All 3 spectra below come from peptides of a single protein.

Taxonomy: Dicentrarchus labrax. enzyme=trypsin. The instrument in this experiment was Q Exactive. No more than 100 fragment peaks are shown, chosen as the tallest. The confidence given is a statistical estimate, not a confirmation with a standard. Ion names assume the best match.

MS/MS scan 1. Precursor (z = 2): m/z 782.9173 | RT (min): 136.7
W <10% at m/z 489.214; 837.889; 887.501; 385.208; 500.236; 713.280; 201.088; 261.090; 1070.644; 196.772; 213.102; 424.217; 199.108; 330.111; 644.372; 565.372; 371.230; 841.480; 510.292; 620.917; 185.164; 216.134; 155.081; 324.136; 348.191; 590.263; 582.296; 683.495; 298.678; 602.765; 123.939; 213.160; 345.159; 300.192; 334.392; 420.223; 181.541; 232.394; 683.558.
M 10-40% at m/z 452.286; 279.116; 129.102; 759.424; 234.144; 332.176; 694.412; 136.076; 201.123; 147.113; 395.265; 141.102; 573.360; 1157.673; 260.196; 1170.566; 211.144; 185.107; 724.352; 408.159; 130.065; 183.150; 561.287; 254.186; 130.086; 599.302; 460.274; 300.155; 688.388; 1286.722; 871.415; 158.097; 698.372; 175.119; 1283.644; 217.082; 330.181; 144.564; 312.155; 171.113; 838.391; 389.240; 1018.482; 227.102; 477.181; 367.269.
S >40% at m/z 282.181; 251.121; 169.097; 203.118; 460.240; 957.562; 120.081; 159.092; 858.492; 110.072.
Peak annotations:
147.113  y1 +K
260.196  y2 +L
389.240  y3 +E
460.274  y4 +A
573.360  y5 +I
688.388  y6 +D
759.424  y7 +A
858.492  y8 +V
957.562  y9 +V
1070.644  y10 +L
1157.673  y11 +S
1286.722  y12 +E
279.116  b2 +FM
408.159  b3 +E
129.102  y1-H2O
130.086  y1-NH3
371.230  y3-H2O
477.181  b4-H2O
590.263  b5-H2O
251.121  a2
282.181  int SLV-H2O
300.155  int ADI
300.192  int SLV
385.208  int VVAD
120.081  imm. F
Candidate peptides:
1. FMESLVVADIAELK: confident

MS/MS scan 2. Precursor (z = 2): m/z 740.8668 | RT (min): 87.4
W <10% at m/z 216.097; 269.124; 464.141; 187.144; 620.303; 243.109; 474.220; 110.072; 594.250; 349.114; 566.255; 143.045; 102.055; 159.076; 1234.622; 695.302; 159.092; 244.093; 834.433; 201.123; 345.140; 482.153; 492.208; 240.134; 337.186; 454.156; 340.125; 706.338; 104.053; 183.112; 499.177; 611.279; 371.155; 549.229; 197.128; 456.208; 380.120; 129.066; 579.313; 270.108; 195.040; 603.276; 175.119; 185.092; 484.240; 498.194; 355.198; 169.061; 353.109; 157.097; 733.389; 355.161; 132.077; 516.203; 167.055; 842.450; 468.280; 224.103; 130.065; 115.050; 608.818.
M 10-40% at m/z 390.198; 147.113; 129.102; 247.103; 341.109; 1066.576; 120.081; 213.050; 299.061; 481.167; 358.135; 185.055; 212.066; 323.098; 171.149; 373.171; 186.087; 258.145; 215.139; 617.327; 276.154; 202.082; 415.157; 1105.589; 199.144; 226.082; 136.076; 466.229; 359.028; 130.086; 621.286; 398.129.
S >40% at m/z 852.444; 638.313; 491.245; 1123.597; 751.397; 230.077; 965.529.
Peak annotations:
147.113  y1 +K
276.154  y2 +E
390.198  y3 +N
491.245  y4 +T
638.313  y5 +F
751.397  y6 +L
852.444  y7 +T
965.529  y8 +L
1066.576  y9 +T
1123.597  y10 +G
230.077  b2 +DN
358.135  b3 +Q
415.157  b4 +G
516.203  b5 +T
129.102  y1-H2O
130.086  y1-NH3
258.145  y2-H2O
373.171  y3-NH3
474.220  y4-NH3
620.303  y5-H2O
621.286  y5-NH3
733.389  y6-H2O
834.433  y7-H2O
1105.589  y10-H2O
1234.622  y11-NH3
617.327  y11-H2O++
212.066  b2-H2O
213.050  b2-NH3
340.125  b3-H2O
341.109  b3-NH3
398.129  b4-NH3
498.194  b5-H2O
499.177  b5-NH3
611.279  b6-H2O
202.082  a2
159.076  int GT
186.087  int QG
187.144  int TL-CO
197.128  int TL-H2O
215.139  int TL
216.097  int TN
226.082  int NE-H2O
243.109  int NQ
244.093  int NE
345.140  int TNE
492.208  int FTNE
102.055  imm. E
120.081  imm. F
Candidate peptides:
1. DNQGTLTLFTNEK: confident

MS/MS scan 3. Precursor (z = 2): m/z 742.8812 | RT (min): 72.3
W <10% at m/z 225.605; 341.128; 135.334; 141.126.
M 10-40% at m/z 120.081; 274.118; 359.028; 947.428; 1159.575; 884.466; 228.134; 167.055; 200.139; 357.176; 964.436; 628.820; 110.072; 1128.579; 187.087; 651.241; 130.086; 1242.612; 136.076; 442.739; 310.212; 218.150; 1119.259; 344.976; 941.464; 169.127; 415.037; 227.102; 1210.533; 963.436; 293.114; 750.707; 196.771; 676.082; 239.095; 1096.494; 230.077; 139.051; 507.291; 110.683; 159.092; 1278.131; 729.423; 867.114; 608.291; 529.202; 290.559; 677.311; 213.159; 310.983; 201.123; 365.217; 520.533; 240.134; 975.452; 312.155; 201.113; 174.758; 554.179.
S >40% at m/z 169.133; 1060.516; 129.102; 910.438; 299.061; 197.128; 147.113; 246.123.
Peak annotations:
147.113  y1 +K
218.150  y2 +A
365.217  y3 +F
507.291  y5 +AA
941.464  y9
1242.612  y12 +VAM
129.102  y1-H2O
130.086  y1-NH3
200.139  y2-H2O
201.123  y2-NH3
120.081  imm. F
136.076  imm. Y
Candidate peptides:
1. KNVAMGYVDAAFAK: confident

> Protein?
Aminomethyltransferase (amt, A0A8P4G6J8).

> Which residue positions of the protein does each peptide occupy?
FMESLVVADIAELK (174-187), DNQGTLTLFTNEK (188-200), KNVAMGYVDAAFAK (435-448).

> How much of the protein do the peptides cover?
Sequence coverage is 9% (41 of 479 residues).